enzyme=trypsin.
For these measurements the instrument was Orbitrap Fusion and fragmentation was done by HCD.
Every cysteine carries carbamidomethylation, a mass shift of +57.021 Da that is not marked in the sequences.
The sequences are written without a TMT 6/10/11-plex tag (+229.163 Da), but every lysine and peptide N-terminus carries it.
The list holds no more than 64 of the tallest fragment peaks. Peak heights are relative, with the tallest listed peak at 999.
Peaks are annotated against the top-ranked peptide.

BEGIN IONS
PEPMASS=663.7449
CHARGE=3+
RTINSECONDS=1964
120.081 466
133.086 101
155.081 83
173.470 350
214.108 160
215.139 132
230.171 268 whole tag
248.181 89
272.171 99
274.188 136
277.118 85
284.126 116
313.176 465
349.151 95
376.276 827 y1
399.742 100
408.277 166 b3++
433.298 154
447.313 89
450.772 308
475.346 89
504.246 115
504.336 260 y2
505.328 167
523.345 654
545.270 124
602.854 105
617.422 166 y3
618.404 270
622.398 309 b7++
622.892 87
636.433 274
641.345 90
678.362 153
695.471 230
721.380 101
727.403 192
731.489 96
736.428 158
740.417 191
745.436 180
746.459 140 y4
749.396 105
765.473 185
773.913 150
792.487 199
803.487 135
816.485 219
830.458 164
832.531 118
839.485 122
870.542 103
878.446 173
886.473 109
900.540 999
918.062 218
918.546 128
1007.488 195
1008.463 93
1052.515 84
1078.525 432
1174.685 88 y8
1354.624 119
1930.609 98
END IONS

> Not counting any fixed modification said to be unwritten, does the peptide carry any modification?
No, nothing to report.

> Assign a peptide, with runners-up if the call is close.
KLDSLLDELQK (prob. 98%)